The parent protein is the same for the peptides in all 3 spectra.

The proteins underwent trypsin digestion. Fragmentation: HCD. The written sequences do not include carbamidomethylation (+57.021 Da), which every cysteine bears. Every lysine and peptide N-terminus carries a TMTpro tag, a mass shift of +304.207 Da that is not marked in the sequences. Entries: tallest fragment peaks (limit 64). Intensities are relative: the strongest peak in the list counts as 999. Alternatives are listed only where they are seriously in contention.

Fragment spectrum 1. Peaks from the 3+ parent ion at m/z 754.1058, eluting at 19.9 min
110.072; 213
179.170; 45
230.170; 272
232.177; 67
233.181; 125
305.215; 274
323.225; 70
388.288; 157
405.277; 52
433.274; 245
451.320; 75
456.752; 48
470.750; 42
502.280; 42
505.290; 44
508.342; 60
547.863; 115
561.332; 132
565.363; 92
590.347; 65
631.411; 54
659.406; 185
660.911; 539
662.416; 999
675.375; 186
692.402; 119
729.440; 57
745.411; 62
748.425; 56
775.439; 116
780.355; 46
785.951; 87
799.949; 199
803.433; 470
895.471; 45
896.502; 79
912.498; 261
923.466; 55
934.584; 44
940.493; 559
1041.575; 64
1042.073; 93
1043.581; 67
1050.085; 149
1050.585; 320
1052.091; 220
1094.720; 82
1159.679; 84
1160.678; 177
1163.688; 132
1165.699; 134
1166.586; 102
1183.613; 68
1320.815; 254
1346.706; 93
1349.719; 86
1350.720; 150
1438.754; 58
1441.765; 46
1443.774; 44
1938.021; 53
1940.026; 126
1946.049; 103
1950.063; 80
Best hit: QQNQHPEKPGGK
Reliability: confident, 99%
What each peak is:
110.072; 213 = imm. H
179.170; 45 = ?
230.170; 272 = ?
232.177; 67 = ?
233.181; 125 = ?
305.215; 274 = whole tag
323.225; 70 = ?
388.288; 157 = ?
405.277; 52 = a1
433.274; 245 = b1
451.320; 75 = y1
456.752; 48 = ?
470.750; 42 = b5 2+
502.280; 42 = ?
505.290; 44 = ?
508.342; 60 = y2
547.863; 115 = y5 2+
561.332; 132 = b2
565.363; 92 = y3
590.347; 65 = ?
631.411; 54 = ?
659.406; 185 = internal PEK
660.911; 539 = y7 2+
662.416; 999 = y4
675.375; 186 = b3
692.402; 119 = ?
729.440; 57 = y8 2+
745.411; 62 = ?
748.425; 56 = parent-NH3 3+
775.439; 116 = a4
780.355; 46 = ?
785.951; 87 = ?
799.949; 199 = b8 2+
803.433; 470 = b4
895.471; 45 = ?
896.502; 79 = ?
912.498; 261 = a5
923.466; 55 = b5-NH3
934.584; 44 = ?
940.493; 559 = b5
1041.575; 64 = ?
1042.073; 93 = ?
1043.581; 67 = ?
1050.085; 149 = ?
1050.585; 320 = ?
1052.091; 220 = ?
1094.720; 82 = y5
1159.679; 84 = ?
1160.678; 177 = ?
1163.688; 132 = ?
1165.699; 134 = ?
1166.586; 102 = b7
1183.613; 68 = ?
1320.815; 254 = y7
1346.706; 93 = ?
1349.719; 86 = ?
1350.720; 150 = ?
1438.754; 58 = ?
1441.765; 46 = ?
1443.774; 44 = ?
1938.021; 53 = ?
1940.026; 126 = ?
1946.049; 103 = ?
1950.063; 80 = ?

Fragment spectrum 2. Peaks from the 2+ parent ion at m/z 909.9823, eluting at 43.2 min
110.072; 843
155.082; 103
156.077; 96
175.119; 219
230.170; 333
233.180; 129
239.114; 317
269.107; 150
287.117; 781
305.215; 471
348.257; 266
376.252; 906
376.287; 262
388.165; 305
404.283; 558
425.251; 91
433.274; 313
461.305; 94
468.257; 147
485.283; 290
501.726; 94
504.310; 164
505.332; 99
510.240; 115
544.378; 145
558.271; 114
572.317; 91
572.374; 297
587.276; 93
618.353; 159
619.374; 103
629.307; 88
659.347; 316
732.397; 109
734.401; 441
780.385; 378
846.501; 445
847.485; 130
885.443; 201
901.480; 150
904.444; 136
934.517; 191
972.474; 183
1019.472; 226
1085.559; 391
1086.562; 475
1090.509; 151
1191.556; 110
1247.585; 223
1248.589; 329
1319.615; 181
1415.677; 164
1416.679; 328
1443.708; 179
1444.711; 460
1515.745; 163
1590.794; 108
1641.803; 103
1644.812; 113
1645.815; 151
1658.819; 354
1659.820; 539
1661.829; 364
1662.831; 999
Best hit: VTNDISPESSPGVGR
Reliability: confident, 99%
What each peak is:
110.072; 843 = ?
155.082; 103 = ?
156.077; 96 = ?
175.119; 219 = y1
230.170; 333 = ?
233.180; 129 = ?
239.114; 317 = ?
269.107; 150 = ?
287.117; 781 = ?
305.215; 471 = whole tag
348.257; 266 = ?
376.252; 906 = ?
376.287; 262 = a1
388.165; 305 = ?
404.283; 558 = b1
425.251; 91 = ?
433.274; 313 = ?
461.305; 94 = ?
468.257; 147 = y5-NH3
485.283; 290 = y5
501.726; 94 = ?
504.310; 164 = ?
505.332; 99 = b2
510.240; 115 = ?
544.378; 145 = ?
558.271; 114 = ?
572.317; 91 = y6
572.374; 297 = ?
587.276; 93 = ?
618.353; 159 = ?
619.374; 103 = b3
629.307; 88 = ?
659.347; 316 = y7
732.397; 109 = ?
734.401; 441 = b4
780.385; 378 = ?
846.501; 445 = ?
847.485; 130 = b5
885.443; 201 = y9
901.480; 150 = ?
904.444; 136 = ?
934.517; 191 = b6
972.474; 183 = y10
1019.472; 226 = ?
1085.559; 391 = y11
1086.562; 475 = y11 M+1
1090.509; 151 = ?
1191.556; 110 = ?
1247.585; 223 = ?
1248.589; 329 = ?
1319.615; 181 = ?
1415.677; 164 = y14
1416.679; 328 = ?
1443.708; 179 = ?
1444.711; 460 = ?
1515.745; 163 = ?
1590.794; 108 = ?
1641.803; 103 = ?
1644.812; 113 = ?
1645.815; 151 = ?
1658.819; 354 = ?
1659.820; 539 = ?
1661.829; 364 = ?
1662.831; 999 = ?

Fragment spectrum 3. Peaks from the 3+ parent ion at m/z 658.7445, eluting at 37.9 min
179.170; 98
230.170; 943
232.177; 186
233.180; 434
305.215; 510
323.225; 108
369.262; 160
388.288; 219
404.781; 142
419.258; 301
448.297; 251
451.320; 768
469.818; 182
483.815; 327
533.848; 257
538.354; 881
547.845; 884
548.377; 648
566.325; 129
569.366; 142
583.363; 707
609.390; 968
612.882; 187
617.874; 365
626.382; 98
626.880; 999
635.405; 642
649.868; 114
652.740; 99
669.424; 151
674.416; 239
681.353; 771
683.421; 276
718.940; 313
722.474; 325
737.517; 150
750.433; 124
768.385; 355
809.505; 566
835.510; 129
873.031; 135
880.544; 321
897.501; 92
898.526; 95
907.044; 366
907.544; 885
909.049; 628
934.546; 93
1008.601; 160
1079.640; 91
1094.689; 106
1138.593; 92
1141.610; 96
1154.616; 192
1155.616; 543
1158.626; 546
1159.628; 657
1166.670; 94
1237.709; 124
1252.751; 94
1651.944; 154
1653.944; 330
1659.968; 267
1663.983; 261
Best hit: KASAQASLASK
Reliability: confident, 99%
What each peak is:
179.170; 98 = ?
230.170; 943 = ?
232.177; 186 = ?
233.180; 434 = ?
305.215; 510 = whole tag
323.225; 108 = ?
369.262; 160 = b1 2+
388.288; 219 = ?
404.781; 142 = b2 2+
419.258; 301 = ?
448.297; 251 = b3 2+
451.320; 768 = y1
469.818; 182 = ?
483.815; 327 = b4 2+
533.848; 257 = ?
538.354; 881 = y2
547.845; 884 = b5 2+
548.377; 648 = ?
566.325; 129 = ?
569.366; 142 = ?
583.363; 707 = b6 2+
609.390; 968 = y3
612.882; 187 = ?
617.874; 365 = b7-H2O 2+
626.382; 98 = ?
626.880; 999 = b7 2+
635.405; 642 = ?
649.868; 114 = ?
652.740; 99 = parent-H2O 3+
669.424; 151 = ?
674.416; 239 = b8-H2O 2+
681.353; 771 = ?
683.421; 276 = b8 2+
718.940; 313 = b9 2+
722.474; 325 = y4
737.517; 150 = b1
750.433; 124 = ?
768.385; 355 = ?
809.505; 566 = y5
835.510; 129 = ?
873.031; 135 = ?
880.544; 321 = y6
897.501; 92 = ?
898.526; 95 = ?
907.044; 366 = ?
907.544; 885 = ?
909.049; 628 = ?
934.546; 93 = ?
1008.601; 160 = y7
1079.640; 91 = y8
1094.689; 106 = b5
1138.593; 92 = ?
1141.610; 96 = ?
1154.616; 192 = ?
1155.616; 543 = ?
1158.626; 546 = ?
1159.628; 657 = ?
1166.670; 94 = y9
1237.709; 124 = y10
1252.751; 94 = b7
1651.944; 154 = ?
1653.944; 330 = ?
1659.968; 267 = ?
1663.983; 261 = ?

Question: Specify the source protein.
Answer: Pericentriolar material 1 protein (PCM1, Q15154, Homo sapiens).